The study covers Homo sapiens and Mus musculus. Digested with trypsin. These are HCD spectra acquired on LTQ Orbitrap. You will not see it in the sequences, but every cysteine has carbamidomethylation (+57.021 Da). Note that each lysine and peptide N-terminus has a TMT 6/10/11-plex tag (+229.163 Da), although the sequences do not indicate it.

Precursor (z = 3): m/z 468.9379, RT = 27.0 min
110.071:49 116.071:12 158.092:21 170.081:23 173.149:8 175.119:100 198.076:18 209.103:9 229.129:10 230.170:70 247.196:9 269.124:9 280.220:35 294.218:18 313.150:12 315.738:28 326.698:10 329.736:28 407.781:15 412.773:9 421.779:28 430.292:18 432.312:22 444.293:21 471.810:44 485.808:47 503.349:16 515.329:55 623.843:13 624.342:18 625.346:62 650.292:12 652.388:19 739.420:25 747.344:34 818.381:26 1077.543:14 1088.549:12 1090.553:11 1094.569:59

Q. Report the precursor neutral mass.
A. The value is 1403.792 Da, the product of (m/z − 1.00728) and 3.

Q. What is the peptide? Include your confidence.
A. KAPSQMER, 99%

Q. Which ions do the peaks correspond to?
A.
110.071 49 n/a
116.071 12 n/a
158.092 21 y1-NH3
170.081 23 n/a
173.149 8 n/a
175.119 100 y1
198.076 18 n/a
209.103 9 n/a
229.129 10 n/a
230.170 70 tag ion
247.196 9 n/a
269.124 9 n/a
280.220 35 n/a
294.218 18 b1++
313.150 12 internal PSQ
315.738 28 n/a
326.698 10 n/a
329.736 28 b2++
407.781 15 n/a
412.773 9 b4-H2O++
421.779 28 b4++
430.292 18 n/a
432.312 22 n/a
444.293 21 n/a
471.810 44 n/a
485.808 47 b5++
503.349 16 n/a
515.329 55 n/a
623.843 13 n/a
624.342 18 n/a
625.346 62 n/a
650.292 12 y5
652.388 19 n/a
739.420 25 n/a
747.344 34 y6
818.381 26 y7
1077.543 14 n/a
1088.549 12 n/a
1090.553 11 n/a
1094.569 59 n/a

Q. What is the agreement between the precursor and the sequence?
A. Theoretical m/z = 468.9393, thus error = -3.0 ppm.

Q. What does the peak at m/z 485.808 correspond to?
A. What appears at m/z 485.808 is b5++, namely the first 5 residues (KAPSQ), charge 2+.

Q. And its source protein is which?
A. Protein S100-A9 (S100a9, P31725, Mus musculus), residues 4 to 11.

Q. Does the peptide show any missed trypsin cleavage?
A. 1 (after K1).